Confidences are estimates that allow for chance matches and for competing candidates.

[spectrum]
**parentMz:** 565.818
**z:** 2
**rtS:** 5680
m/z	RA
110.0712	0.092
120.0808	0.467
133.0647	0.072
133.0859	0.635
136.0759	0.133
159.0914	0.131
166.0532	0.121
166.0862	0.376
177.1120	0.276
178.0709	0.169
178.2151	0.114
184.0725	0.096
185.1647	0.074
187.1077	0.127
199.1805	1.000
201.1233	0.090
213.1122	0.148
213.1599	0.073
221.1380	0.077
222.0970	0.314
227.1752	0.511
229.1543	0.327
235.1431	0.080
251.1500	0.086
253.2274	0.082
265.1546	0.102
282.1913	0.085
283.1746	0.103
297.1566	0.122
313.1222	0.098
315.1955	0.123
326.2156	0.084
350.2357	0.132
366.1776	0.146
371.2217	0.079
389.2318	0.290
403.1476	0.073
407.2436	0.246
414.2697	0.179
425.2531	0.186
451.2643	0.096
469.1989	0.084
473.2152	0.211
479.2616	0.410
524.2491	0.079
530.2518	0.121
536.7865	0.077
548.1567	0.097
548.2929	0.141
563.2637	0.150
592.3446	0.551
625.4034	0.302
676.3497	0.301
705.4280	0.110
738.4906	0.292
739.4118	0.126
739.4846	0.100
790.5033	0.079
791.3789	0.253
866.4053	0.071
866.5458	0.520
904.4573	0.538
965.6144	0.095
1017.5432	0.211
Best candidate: ILLDIHIFM(ox), probability 99%
PTMs: oxidation on M9 | Monoisotopic mass: 1129.6206 Da | Share of listed intensity explained: 35% | Bonds covered: 8 of 8 | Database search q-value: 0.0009 | Source protein: Cytoskeleton-associated protein 5 (CKAP5, Q14008) | Position in protein: 1732-1740 | Order taken from the database: none
Ion assignments: 166.0532 y1, 313.1222 y2, 563.2637 y4, 676.3497 y5, 791.3789 y6, 904.4573 y7, 1017.5432 y8, 227.1752 b2, 705.4280 b6, 199.1805 a2, 366.1776 internal DIH, 479.2616 internal LDIH, 110.0712 imm. H, 120.0808 imm. F
Probable second peptide in the scan: RIIEILQVF/2 at m/z 565.85, with 166.0862 y1, 265.1546 y2, 625.4034 b5, 738.4906 b6, 866.5458 b7, 965.6144 b8

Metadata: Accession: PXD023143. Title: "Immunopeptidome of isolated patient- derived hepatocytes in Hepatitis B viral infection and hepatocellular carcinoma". Taxon: Homo sapiens. Conditions of this sample: extract: HLA-I bound peptides (immunoprecipitation). Protease treatment was omitted before the peptides were measured. The peptide ions were fragmented by HCD; the mass spectrometer was Orbitrap Fusion Lumos.